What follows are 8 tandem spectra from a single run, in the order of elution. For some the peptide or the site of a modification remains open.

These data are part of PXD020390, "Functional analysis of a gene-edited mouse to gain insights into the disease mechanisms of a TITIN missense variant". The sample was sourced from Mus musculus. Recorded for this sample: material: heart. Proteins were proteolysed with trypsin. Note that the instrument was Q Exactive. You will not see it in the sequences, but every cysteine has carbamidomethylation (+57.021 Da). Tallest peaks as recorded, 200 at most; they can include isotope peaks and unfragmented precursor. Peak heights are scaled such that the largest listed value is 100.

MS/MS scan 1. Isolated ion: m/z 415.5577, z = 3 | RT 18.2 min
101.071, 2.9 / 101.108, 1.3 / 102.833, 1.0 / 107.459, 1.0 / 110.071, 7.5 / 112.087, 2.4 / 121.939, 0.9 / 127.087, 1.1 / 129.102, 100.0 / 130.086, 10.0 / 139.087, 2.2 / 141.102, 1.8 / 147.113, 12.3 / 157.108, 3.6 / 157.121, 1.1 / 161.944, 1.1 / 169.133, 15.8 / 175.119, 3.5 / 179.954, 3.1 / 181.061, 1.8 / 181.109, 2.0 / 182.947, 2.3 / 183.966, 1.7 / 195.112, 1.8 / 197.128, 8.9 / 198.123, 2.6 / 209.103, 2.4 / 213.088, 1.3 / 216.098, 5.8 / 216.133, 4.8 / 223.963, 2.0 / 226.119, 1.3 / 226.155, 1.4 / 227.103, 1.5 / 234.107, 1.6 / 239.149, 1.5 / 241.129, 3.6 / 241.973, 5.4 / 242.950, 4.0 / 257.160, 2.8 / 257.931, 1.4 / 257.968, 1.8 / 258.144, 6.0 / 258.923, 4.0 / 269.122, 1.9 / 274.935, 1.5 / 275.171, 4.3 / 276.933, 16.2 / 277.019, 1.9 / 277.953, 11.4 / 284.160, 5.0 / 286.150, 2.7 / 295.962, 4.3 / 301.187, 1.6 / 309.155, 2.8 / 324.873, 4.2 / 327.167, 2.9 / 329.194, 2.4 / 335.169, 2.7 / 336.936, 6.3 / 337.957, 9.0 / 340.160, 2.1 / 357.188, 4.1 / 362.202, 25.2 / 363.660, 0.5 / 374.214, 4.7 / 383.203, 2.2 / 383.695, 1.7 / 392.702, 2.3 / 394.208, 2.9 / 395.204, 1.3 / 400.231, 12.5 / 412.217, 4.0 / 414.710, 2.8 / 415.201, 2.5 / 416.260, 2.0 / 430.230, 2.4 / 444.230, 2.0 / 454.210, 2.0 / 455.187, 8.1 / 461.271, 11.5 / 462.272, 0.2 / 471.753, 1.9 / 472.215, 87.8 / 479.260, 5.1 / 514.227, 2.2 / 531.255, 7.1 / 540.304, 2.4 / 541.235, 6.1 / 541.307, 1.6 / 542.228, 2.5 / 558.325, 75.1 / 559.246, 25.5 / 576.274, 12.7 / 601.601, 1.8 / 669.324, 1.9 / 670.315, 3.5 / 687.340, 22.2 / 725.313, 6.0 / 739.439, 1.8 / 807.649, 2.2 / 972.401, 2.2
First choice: READSKPVSQK 99%
Error: -0.6 ppm; Intensity explained: 70%; Order not shown by the fragments: R1-E2
Peak annotations: 101.071 [imm(Q)] | 101.108 [imm(K)] | 112.087 [imm(R-NH3)] | 129.102 [y1-H2O] | 130.086 [y1-NH3] | 147.113 [y1] | 169.133 [internal PV-CO] | 197.128 [internal PV] | 198.123 [internal SK-H2O] | 216.098 [internal SQ] | 216.133 [internal SK] | 226.155 [internal KP] | 257.160 [y2-H2O] | 258.144 [y2-NH3] | 269.122 [b2-NH3] | 275.171 [y2] | 284.160 [internal PVS] | 286.150 [b2] | 329.194 [a3] | 335.169 [b6-H2O 2+] | 340.160 [b3-NH3] | 357.188 [b3] | 362.202 [y3] | 383.695 [b7-H2O 2+] | 392.702 [b7 2+] | 412.217 [internal PVSQ] | 455.187 [b4-NH3] | 461.271 [y4] | 462.272 [y4 isotope] | 472.215 [b4] | 531.255 [a5] | 541.235 [b5-H2O] | 558.325 [y5] | 559.246 [b5] | 669.324 [b6-H2O] | 670.315 [b6-NH3] | 687.340 [b6]

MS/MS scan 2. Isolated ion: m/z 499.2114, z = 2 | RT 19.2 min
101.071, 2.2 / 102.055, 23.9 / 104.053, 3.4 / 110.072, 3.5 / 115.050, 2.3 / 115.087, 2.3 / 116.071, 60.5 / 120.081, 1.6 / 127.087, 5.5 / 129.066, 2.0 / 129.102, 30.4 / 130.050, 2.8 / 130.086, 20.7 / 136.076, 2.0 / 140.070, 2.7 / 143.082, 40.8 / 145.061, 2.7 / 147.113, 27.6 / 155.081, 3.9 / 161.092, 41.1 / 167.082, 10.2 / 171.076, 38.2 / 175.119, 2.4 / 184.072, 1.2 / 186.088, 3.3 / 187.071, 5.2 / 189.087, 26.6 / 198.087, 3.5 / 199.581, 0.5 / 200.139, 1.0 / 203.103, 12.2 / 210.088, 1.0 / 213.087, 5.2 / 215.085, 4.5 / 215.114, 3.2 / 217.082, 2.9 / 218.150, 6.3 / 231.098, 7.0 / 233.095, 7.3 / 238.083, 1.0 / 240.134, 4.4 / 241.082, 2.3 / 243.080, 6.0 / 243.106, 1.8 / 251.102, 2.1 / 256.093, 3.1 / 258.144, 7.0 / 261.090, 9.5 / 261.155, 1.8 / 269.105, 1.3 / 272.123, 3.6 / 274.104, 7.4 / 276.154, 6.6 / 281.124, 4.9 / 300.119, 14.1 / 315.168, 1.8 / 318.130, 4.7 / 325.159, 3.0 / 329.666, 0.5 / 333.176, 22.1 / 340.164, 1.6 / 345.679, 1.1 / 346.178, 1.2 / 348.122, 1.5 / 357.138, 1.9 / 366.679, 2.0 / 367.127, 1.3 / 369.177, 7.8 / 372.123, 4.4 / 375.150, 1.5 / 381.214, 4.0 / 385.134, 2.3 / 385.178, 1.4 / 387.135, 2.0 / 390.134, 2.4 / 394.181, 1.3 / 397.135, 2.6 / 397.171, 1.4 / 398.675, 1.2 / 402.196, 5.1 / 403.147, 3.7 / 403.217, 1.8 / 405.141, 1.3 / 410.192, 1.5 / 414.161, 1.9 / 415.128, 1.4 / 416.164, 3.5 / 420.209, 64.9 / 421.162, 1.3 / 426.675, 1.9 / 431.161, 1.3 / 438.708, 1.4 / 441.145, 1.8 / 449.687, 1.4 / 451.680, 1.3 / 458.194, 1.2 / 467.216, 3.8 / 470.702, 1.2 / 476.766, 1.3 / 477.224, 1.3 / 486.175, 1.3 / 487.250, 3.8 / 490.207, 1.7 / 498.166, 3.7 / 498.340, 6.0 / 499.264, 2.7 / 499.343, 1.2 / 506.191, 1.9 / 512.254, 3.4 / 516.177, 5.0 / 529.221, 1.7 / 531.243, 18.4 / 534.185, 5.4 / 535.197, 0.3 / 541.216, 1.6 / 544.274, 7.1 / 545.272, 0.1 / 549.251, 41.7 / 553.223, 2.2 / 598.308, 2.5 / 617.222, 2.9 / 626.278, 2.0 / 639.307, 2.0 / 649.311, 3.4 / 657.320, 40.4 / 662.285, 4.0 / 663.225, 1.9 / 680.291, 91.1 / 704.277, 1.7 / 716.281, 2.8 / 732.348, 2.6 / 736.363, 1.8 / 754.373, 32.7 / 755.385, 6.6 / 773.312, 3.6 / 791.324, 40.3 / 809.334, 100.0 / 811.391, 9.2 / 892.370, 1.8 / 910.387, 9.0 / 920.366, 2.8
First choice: STEMESGEK 99%
Error: +1.3 ppm; Intensity explained: 63%; Order not shown by the fragments: none
Peak annotations: 102.055 [imm(E)] | 104.053 [imm(M)] | 129.102 [y1-H2O] | 130.086 [y1-NH3] | 145.061 [internal SG] | 147.113 [y1] | 161.092 [a2] | 171.076 [b2-H2O] | 187.071 [internal GE] | 189.087 [b2] | 203.103 [internal TE-CO] | 213.087 [internal TE-H2O] | 217.082 [internal ES] | 231.098 [internal TE] | 233.095 [internal EM-CO] | 243.080 [internal EM-H2O] | 256.093 [internal ESG-H2O] | 258.144 [y2-H2O] | 261.090 [internal EM] | 274.104 [internal ESG] | 276.154 [y2] | 300.119 [b3-H2O] | 315.168 [y3-H2O] | 318.130 [b3] | 333.176 [y3] | 348.122 [internal MES] | 372.123 [internal EME-H2O] | 390.134 [internal EME] | 402.196 [y4-H2O] | 403.147 [internal ESGE] | 405.141 [internal MESG] | 420.209 [y4] | 431.161 [b4-H2O] | 490.207 [precursor-H2O 2+] | 531.243 [y5-H2O] | 549.251 [y5] | 662.285 [y6-H2O] | 680.291 [y6] | 791.324 [y7-H2O] | 809.334 [y7] | 892.370 [y8-H2O] | 910.387 [y8]

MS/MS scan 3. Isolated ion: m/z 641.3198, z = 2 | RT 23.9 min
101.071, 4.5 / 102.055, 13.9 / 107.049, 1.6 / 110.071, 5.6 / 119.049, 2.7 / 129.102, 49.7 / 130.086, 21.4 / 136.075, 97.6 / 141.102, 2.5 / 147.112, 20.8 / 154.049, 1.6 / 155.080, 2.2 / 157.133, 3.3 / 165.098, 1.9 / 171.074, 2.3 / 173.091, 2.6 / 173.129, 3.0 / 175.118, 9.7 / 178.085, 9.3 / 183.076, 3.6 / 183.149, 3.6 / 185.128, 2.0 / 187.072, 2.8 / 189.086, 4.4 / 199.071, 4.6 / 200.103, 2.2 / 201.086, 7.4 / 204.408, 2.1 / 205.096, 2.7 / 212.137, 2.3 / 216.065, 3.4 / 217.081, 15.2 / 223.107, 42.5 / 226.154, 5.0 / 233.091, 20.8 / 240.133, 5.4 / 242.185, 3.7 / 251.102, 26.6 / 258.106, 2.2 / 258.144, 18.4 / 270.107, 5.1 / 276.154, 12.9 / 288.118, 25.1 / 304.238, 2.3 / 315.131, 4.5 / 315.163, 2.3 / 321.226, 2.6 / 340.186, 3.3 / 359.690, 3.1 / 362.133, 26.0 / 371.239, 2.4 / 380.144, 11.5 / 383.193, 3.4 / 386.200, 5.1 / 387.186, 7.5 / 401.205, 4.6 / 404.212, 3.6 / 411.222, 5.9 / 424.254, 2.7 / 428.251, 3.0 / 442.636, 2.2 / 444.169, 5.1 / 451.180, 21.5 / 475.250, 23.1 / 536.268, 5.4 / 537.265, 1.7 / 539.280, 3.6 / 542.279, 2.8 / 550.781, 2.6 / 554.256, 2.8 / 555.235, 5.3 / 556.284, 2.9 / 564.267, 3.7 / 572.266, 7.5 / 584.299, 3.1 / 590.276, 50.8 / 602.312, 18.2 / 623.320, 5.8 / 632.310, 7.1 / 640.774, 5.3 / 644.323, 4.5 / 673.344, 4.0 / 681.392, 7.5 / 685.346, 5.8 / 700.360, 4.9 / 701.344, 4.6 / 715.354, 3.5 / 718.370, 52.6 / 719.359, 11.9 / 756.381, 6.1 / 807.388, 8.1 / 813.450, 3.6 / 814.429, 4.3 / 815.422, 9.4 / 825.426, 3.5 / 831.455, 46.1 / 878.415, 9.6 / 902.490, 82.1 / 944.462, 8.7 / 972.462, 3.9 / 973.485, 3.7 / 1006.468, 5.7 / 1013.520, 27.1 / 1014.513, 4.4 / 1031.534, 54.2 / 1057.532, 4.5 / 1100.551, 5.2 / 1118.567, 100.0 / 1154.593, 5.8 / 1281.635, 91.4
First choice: YSEALKDAQEK 99%
Error: +0.2 ppm; Intensity explained: 82%; Order not shown by the fragments: none
Peak annotations: 101.071 [imm(Q)] | 102.055 [imm(E)] | 129.102 [y1-H2O] | 130.086 [y1-NH3] | 136.075 [imm(Y)] | 147.112 [y1] | 157.133 [internal AL-CO] | 173.091 [internal EA-CO] | 183.076 [internal EA-H2O] | 185.128 [internal AL] | 187.072 [internal DA] | 189.086 [internal SE-CO] | 199.071 [internal SE-H2O] | 200.103 [internal AQ] | 201.086 [internal EA] | 217.081 [internal SE] | 223.107 [a2] | 233.091 [b2-H2O] | 242.185 [internal LK] | 251.102 [b2] | 258.106 [internal QE] | 258.144 [y2-H2O] | 270.107 [internal SEA-H2O] | 276.154 [y2] | 288.118 [internal SEA] | 315.131 [internal DAQ] | 315.163 [internal KDA] | 359.690 [y6 2+] | 362.133 [b3-H2O] | 380.144 [b3] | 386.200 [y3-H2O] | 387.186 [y3-NH3] | 404.212 [y3] | 428.251 [internal ALKD] | 444.169 [internal DAQE] | 451.180 [b4] | 475.250 [y4] | 536.268 [a5] | 550.781 [y10-H2O 2+] | 564.267 [b5] | 572.266 [y5-H2O] | 590.276 [y5] | 632.310 [precursor-H2O 2+] | 700.360 [y6-H2O] | 701.344 [y6-NH3] | 718.370 [y6] | 807.388 [b7] | 813.450 [y7-H2O] | 814.429 [y7-NH3] | 831.455 [y7] | 878.415 [b8] | 902.490 [y8] | 1013.520 [y9-H2O] | 1031.534 [y9] | 1100.551 [y10-H2O] | 1118.567 [y10] | 1281.635 [precursor]

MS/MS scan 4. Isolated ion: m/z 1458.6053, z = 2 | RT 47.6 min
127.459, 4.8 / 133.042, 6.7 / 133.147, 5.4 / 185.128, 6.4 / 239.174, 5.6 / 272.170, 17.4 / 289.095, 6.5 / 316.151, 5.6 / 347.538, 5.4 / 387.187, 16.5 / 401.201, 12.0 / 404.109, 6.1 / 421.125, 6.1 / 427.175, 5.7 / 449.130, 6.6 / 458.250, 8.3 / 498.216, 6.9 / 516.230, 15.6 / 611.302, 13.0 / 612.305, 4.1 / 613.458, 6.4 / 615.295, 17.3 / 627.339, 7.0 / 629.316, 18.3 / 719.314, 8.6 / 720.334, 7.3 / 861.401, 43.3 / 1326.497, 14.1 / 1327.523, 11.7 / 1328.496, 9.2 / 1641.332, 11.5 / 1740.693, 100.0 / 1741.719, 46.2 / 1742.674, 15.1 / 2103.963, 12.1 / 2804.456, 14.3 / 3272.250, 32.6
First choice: IATDVEVCQCPPGYSGSSCETCWPR 90%
Error: -0.8 ppm; Intensity explained: 43%; Order not shown by the fragments: I1-A2, T3-D4, V5-E6, V7-C10, P11-Y14, S15-E20, T21-C22, P24-R25
Peak annotations: 133.042 [imm(C(cam))] | 185.128 [b2] | 272.170 [y2] | 316.151 [internal TDV] | 387.187 [internal ATDV] | 401.201 [b4] | 458.250 [y3] | 611.302 [b6-H2O] | 612.305 [b6-H2O isotope] | 629.316 [b6] | 719.314 [y5] | 1326.497 [y11] | 1740.693 [y15]

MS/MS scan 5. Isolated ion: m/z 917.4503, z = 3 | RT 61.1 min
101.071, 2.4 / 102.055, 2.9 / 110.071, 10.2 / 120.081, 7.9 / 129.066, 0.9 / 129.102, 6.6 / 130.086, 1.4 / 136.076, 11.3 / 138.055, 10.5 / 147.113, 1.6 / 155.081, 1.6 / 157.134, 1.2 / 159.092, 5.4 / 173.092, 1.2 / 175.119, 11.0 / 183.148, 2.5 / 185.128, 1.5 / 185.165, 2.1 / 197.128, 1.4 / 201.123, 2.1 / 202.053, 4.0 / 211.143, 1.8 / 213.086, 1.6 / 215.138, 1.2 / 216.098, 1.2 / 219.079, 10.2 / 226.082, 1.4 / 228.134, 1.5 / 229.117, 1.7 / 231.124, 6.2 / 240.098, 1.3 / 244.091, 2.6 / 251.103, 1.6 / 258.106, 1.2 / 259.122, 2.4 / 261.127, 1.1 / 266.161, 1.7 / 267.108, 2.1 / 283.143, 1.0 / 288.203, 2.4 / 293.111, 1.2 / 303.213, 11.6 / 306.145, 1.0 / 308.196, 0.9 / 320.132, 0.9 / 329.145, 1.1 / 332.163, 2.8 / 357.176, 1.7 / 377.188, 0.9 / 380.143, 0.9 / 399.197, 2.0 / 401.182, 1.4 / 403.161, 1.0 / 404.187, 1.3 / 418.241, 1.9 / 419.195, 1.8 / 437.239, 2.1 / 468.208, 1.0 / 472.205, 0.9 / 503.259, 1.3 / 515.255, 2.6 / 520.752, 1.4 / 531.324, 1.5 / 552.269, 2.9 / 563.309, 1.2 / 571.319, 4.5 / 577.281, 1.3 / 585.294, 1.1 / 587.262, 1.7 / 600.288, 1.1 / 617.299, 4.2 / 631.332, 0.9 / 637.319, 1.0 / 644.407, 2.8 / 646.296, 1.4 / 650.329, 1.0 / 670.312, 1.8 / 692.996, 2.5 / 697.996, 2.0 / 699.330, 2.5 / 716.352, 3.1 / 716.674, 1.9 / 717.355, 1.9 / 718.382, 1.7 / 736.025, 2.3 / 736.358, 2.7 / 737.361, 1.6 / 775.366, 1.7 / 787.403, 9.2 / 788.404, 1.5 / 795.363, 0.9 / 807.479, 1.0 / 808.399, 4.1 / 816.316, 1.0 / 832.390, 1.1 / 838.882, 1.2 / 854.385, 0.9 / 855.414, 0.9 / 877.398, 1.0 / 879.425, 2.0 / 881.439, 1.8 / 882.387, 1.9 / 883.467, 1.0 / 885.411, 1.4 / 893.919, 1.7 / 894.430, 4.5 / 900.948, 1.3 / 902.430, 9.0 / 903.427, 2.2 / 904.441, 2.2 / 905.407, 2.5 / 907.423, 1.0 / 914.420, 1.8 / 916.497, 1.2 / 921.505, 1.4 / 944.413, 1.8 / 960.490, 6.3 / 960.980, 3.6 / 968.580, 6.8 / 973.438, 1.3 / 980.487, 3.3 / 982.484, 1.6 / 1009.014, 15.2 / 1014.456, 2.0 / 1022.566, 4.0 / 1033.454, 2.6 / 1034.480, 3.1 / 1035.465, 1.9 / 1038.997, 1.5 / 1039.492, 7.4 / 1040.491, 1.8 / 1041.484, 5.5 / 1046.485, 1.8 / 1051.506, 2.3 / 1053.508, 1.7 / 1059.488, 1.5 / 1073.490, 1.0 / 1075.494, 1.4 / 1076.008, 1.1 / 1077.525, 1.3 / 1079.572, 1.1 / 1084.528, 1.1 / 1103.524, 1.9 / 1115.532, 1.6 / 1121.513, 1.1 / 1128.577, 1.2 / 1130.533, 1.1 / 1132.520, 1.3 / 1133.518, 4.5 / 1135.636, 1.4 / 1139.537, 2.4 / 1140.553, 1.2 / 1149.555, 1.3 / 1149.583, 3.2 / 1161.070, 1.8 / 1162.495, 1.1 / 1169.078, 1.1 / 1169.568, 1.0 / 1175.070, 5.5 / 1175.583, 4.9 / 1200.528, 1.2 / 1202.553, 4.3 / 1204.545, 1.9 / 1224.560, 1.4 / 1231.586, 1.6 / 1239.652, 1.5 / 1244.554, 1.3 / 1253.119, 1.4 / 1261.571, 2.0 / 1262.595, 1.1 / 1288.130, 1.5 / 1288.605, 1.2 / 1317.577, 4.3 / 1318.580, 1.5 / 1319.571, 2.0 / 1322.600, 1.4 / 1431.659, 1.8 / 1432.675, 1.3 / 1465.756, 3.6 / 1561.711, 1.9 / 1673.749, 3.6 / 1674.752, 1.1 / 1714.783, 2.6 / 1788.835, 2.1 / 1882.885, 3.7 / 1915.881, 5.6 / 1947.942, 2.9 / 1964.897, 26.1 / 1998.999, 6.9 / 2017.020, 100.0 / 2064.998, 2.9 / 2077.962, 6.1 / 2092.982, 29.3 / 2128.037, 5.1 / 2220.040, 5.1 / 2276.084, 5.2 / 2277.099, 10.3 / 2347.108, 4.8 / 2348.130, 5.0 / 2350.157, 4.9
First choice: AM[+15.9949]LSWEPPLEDGGSEITNYIIDKR 99%
Error: +0.8 ppm; Intensity explained: 32%; Order not shown by the fragments: A1-M2, W5-E6, P8-L9, E10-D11, G12-E15, N18-Y19
Peak annotations: 102.055 [imm(E)] | 136.076 [imm(Y)] | 155.081 [b2-CH4SO] | 159.092 [imm(W)] | 175.119 [y1] | 219.079 [b2] | 303.213 [y2] | 308.196 [internal PPL] | 332.163 [b3] | 401.182 [b4-H2O] | 403.161 [internal SWE] | 418.241 [y3] | 419.195 [b4] | 437.239 [internal EPPL] | 531.324 [y4] | 552.269 [internal PPLED] | 587.262 [b5-H2O] | 644.407 [y5] | 855.414 [y15 2+] | 921.505 [y7] | 960.490 [y17 2+] | 1009.014 [y18 2+] | 1022.566 [y8] | 1135.636 [y9] | 1288.605 [b23 2+] | 1465.756 [y13] | 1998.999 [y18-H2O] | 2017.020 [y18] | 2128.037 [y19-H2O]

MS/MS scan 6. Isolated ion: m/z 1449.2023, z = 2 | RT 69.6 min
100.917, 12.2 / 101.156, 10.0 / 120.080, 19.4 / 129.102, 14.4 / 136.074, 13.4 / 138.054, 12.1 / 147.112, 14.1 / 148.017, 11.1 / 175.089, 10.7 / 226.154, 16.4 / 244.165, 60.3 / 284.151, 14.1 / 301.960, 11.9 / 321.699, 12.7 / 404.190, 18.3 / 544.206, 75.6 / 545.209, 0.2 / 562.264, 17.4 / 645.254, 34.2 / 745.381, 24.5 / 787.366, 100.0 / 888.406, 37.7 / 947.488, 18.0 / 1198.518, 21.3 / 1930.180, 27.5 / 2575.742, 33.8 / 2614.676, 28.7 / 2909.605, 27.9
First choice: AFQGVLELEGVEGQELFYTPEMADPK 60%
Peak annotations: 120.080 [imm(F)] | 129.102 [y1-H2O] | 136.074 [imm(Y)] | 147.112 [y1] | 226.154 [y2-H2O] | 244.165 [y2] | 404.190 [b4] | 544.206 [internal PEMAD] | 545.209 [internal PEMAD isotope] | 745.381 [b7] | 787.366 [y7] | 888.406 [y8]

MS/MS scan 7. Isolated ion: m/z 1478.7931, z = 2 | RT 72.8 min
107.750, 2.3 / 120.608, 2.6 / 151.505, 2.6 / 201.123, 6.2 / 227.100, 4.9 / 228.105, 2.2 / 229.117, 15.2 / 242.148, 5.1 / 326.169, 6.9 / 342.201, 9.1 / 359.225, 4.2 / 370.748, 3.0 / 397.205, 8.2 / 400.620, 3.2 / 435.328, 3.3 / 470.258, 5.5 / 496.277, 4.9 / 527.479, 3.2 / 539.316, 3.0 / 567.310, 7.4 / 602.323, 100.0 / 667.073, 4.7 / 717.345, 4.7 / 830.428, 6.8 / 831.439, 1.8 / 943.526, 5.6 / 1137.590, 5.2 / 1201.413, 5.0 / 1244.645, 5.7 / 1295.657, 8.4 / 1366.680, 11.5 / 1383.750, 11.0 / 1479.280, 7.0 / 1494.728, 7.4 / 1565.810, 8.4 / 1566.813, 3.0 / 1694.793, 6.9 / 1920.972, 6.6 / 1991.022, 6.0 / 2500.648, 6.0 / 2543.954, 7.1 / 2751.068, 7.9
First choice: DLLQPEVAVALLEAQAGTGHIIDPATSAR 90%
Error: +1.7 ppm; Intensity explained: 72%; Order not shown by the fragments: D1-L2, E6-A10, L11-E13, G17-T18, G19-H20, P24-R29
Peak annotations: 201.123 [a2] | 227.100 [internal PE] | 229.117 [b2] | 242.148 [internal LQ] | 326.169 [internal PEV] | 342.201 [b3] | 397.205 [internal PEVA] | 470.258 [b4] | 496.277 [internal PEVAV] | 539.316 [a5] | 567.310 [b5] | 602.323 [y6] | 717.345 [y7] | 830.428 [y8] | 943.526 [y9] | 1137.590 [y11] | 1295.657 [y13] | 1366.680 [y14] | 1494.728 [y15] | 1565.810 [y16] | 1566.813 [y16 isotope] | 1920.972 [y19]

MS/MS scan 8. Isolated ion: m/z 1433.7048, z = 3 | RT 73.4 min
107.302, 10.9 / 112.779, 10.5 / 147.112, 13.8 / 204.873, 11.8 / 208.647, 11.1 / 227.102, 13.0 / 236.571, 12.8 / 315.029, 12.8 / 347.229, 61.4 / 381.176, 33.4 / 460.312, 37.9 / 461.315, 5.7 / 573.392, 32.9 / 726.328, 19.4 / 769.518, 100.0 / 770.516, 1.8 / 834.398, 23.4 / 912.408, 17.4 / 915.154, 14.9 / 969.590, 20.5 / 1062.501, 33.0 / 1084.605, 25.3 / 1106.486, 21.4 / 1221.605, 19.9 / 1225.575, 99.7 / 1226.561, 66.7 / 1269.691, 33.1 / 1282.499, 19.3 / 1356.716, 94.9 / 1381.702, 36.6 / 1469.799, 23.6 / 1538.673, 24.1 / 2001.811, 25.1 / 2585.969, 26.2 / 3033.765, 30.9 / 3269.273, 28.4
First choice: KSDLFQDDLYPDTPGPEPALEADEWLSGQDAEPVLISLK 90%
Error: +3.1 ppm; Intensity explained: 63%; Order not shown by the fragments: K1-D7, D8-L9, P11-T13, P14-W25, G28-Q29, A31-E32, P33-V34, S37-L38
Peak annotations: 147.112 [y1] | 227.102 [internal PE] | 347.229 [y3] | 381.176 [internal PGPE] | 460.312 [y4] | 461.315 [y4 isotope] | 573.392 [y5] | 769.518 [y7] | 770.516 [y7 isotope] | 834.398 [b7] | 969.590 [y9] | 1062.501 [b9] | 1084.605 [y10] | 1225.575 [b10] | 1269.691 [y12] | 1356.716 [y13] | 1469.799 [y14] | 1538.673 [b13]